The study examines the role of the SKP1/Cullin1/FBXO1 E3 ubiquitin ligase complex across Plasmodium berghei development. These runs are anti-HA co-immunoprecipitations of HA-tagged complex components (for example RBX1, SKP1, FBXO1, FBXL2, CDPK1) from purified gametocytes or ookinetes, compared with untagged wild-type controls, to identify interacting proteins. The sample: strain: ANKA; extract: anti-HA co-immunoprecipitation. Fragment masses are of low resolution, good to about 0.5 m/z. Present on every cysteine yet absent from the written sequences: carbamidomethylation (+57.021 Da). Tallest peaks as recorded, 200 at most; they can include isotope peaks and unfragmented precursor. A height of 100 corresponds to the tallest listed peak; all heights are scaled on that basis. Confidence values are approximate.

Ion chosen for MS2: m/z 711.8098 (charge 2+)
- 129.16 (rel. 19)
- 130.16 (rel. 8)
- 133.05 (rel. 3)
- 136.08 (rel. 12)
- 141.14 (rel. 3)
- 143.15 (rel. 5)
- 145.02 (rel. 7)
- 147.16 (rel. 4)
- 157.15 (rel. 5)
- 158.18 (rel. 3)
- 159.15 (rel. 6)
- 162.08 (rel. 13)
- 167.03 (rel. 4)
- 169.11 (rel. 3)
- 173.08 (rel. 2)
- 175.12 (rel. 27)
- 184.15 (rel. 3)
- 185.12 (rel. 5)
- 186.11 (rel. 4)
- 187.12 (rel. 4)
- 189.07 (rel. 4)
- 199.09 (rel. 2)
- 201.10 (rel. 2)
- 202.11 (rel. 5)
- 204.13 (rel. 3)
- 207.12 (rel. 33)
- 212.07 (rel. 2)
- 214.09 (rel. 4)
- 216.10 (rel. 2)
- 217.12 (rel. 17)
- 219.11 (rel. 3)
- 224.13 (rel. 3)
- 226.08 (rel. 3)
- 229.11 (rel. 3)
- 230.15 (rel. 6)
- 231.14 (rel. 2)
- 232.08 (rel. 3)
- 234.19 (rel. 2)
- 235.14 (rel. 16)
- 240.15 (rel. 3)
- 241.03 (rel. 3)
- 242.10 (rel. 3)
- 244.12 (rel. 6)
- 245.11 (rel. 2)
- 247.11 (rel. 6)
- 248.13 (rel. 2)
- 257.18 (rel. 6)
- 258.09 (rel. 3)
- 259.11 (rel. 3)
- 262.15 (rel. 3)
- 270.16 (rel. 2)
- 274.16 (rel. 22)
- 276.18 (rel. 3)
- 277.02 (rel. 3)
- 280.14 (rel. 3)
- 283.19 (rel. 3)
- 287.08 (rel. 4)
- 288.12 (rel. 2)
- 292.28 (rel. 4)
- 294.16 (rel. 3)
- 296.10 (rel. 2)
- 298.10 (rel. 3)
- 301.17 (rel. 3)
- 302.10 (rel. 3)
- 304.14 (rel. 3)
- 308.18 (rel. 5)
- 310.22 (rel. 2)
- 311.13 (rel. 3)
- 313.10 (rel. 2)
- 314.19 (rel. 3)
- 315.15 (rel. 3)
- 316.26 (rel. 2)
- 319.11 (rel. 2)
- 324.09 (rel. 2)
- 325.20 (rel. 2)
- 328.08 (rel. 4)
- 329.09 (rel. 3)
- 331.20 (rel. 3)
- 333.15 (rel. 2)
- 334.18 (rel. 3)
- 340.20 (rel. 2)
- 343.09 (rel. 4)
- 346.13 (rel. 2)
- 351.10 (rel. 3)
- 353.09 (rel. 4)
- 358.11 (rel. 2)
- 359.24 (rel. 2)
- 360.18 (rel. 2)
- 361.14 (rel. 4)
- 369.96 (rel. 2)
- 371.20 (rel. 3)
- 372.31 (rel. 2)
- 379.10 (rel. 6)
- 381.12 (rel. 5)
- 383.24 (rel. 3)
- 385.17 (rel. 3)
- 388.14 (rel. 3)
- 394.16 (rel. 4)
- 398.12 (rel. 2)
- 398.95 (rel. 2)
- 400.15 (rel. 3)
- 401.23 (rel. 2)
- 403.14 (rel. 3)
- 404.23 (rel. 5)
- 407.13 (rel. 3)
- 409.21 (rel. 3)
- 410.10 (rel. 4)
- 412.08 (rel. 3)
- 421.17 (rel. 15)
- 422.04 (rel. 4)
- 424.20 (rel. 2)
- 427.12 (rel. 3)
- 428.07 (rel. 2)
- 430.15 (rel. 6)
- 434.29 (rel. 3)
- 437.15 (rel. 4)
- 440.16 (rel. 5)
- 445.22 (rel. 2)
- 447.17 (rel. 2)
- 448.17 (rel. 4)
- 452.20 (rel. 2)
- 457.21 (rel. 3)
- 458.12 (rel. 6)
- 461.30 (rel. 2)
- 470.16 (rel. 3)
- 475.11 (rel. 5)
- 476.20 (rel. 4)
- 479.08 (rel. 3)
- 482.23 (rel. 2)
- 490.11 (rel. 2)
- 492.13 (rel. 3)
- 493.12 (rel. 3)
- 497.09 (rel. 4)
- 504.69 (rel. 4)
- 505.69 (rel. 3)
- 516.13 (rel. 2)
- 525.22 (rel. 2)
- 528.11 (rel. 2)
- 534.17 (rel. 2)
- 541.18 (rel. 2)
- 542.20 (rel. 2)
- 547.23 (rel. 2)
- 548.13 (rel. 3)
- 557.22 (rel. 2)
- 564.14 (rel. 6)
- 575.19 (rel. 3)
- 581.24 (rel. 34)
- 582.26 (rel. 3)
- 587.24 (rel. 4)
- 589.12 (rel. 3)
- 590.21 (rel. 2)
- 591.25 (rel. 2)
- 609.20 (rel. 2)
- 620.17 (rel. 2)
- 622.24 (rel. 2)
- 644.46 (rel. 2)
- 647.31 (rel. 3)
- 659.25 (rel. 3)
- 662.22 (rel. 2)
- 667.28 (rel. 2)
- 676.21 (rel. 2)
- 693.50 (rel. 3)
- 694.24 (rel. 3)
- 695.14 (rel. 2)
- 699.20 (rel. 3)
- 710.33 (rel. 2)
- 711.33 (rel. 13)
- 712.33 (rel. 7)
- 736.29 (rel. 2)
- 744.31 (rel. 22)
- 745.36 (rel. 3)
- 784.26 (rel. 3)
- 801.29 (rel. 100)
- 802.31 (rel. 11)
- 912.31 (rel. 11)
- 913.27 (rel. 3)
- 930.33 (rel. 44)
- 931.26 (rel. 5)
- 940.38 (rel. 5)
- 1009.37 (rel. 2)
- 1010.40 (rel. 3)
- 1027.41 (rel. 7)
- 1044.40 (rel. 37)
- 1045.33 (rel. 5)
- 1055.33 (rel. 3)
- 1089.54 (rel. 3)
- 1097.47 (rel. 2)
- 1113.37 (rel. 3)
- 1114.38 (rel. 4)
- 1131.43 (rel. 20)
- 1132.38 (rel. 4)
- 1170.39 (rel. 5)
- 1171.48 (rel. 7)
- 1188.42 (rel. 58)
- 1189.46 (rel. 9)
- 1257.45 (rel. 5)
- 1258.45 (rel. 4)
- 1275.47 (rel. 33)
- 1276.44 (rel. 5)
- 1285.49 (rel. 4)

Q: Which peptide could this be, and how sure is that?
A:
#1 FSGSNEGYCFVR 99%

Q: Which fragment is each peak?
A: 136.08 [immonium Y] | 175.12 [y1] | 207.12 [a2] | 217.12 [b2-H2O] | 235.14 [b2] | 274.16 [y2] | 351.10 [a4] | 361.14 [b4-H2O] | 379.10 [b4] | 421.17 [y3] | 422.04 [y3 M+1] | 475.11 [b5-H2O] | 581.24 [y4] | 582.26 [y4 M+1] | 622.24 [b6] | 662.22 [b7-NH3] | 744.31 [y5] | 745.36 [y5 M+1] | 801.29 [y6] | 802.31 [y6 M+1] | 912.31 [y7-H2O] | 930.33 [y7] | 931.26 [y7 M+1] | 1044.40 [y8] | 1045.33 [y8 M+1] | 1131.43 [y9] | 1188.42 [y10] | 1189.46 [y10 M+1] | 1257.45 [y11-H2O] | 1275.47 [y11] | 1276.44 [y11 M+1]

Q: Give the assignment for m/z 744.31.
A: That peak, m/z 744.31, is y5: the last 5 residues (YCFVR), charge 1+.

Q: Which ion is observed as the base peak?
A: m/z 801.29 is due to y6, that is, the last 6 residues (GYCFVR), charge 1+.

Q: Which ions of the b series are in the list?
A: b2, b4 and b6.

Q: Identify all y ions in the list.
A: y1, y2, y3, y4, y5, y6, y7, y8, y9, y10 and y11.